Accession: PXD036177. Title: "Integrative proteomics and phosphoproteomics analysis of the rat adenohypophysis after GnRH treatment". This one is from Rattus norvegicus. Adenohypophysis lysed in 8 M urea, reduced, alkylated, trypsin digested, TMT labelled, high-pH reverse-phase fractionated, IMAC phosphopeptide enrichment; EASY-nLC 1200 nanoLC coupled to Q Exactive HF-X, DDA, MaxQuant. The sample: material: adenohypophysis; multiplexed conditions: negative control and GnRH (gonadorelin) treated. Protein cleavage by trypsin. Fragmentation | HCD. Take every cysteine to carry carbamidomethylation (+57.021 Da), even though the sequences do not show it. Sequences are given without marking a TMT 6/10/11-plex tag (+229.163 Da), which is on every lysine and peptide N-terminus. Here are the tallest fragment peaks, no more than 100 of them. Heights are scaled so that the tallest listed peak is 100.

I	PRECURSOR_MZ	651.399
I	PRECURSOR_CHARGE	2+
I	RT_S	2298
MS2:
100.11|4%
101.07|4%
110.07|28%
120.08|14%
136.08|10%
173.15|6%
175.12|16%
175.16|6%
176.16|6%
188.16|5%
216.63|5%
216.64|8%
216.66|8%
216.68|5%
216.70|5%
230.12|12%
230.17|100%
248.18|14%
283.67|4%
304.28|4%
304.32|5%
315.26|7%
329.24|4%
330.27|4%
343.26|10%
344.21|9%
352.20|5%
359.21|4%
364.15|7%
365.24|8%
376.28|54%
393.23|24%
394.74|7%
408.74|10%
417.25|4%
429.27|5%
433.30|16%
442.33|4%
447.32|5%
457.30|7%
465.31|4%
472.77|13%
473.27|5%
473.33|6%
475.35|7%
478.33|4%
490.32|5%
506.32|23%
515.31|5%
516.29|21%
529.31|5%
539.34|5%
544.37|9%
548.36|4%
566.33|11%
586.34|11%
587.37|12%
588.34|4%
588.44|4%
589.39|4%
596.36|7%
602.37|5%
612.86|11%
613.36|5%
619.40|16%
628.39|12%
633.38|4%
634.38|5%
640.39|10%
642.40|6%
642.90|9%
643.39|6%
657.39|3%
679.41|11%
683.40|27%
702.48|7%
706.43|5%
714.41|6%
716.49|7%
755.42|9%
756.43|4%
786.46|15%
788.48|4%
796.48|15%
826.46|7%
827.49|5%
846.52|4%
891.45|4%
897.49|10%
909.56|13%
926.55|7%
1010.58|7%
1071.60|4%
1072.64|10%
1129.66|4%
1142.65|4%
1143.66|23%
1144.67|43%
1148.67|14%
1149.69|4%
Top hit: YLISYGK
Estimated probability: 0.99
Competing matches: -
Calculated monoisotopic mass: 1300.7797 Da | Share of listed intensity explained: 32% | Cleavages seen: 6 of 6 | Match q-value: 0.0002 | Source protein: Phosphoinositide phospholipase C (Plcl2, F1M324) | Position in protein: 249-255 | Organism: Rattus norvegicus
Marked peaks:
- y1, 376.28
- y2, 433.30
- y3, 596.36
- y4, 683.40
- y5, 796.48
- y6, 909.56
- b1, 393.23
- b2, 506.32
- b3, 619.40
- b4, 706.43
- a1, 365.24
- a2, 478.33
- immonium Y, 136.08
- tag ion, 230.17